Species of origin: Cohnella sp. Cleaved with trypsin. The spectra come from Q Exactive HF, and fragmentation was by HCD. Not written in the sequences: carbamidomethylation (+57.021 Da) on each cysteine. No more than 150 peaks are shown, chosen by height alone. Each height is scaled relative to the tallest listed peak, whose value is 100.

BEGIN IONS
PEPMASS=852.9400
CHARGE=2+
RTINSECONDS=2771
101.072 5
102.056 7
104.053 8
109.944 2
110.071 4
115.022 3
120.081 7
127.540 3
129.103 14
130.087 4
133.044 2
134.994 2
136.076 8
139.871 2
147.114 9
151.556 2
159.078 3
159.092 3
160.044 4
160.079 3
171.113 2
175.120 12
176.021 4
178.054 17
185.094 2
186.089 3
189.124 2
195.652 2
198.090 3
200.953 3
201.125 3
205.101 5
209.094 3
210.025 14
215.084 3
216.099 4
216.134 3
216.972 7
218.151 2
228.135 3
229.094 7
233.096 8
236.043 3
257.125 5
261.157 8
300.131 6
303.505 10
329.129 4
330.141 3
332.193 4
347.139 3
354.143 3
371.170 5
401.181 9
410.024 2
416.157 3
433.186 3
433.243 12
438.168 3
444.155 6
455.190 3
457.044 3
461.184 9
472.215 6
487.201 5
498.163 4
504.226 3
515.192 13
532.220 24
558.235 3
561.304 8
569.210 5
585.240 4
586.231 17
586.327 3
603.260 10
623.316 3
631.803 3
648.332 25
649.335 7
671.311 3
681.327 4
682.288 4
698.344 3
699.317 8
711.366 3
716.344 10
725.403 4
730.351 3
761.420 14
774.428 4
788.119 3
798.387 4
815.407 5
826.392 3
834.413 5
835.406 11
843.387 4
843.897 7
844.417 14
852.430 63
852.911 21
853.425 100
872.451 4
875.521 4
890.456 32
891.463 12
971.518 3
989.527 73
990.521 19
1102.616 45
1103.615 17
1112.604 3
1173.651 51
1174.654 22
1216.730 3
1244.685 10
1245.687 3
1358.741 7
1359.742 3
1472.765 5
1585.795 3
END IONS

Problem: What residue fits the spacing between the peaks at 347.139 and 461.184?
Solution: Gap: 114.045 | Match: asparagine (N) | Residue mass: 114.043

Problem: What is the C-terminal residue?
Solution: K = lysine.

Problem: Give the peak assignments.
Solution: y1 = 147.11, y2 = 261.16, y3 = 332.19, y4 = 433.24, y5 = 561.30, y6 = 648.33, y7 = 761.42, y8 = 890.46, y9 = 989.53, y10 = 1102.62, y11 = 1173.65, y12 = 1244.69, y13 = 1358.74, y14 = 1472.77, b2 = 233.10, b3 = 347.14, b4 = 461.18, b5 = 532.22, b6 = 603.26, b7 = 716.34, b8 = 815.41, y1-H2O = 129.10, y1-NH3 = 130.09, y8-H2O = 872.45, y9-H2O = 971.52, b2-H2O = 215.08, b3-H2O = 329.13, b4-NH3 = 444.16, b5-NH3 = 515.19, b6-H2O = 585.24, b6-NH3 = 586.23, b7-NH3 = 699.32, b8-NH3 = 798.39, a2 = 205.10, a4 = 433.19, a5 = 504.23, prec-NH3^2 = 844.42, internal NA = 186.09, internal TN-H2O = 198.09, internal LS = 201.13, internal TN = 216.10, internal NN = 229.09, internal NAA = 257.13, internal NNA = 300.13, internal TNN = 330.14, internal NNAA = 371.17, internal TNNA = 401.18, imm Q = 101.07, imm E = 102.06, imm M = 104.05, y6 iso1 = 649.34, y8 iso1 = 891.46, y10 iso1 = 1103.62, y11 iso1 = 1174.65, y12 iso1 = 1245.69, y13 iso1 = 1359.74

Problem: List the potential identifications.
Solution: MTNNAAIVELSQTANK (high)

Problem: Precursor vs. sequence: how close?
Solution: Calculation gives m/z 852.9329, hence an error of +8.3 ppm.

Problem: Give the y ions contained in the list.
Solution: y1, y2, y3, y4, y5, y6, y7, y8, y9, y10, y11, y12, y13 and y14.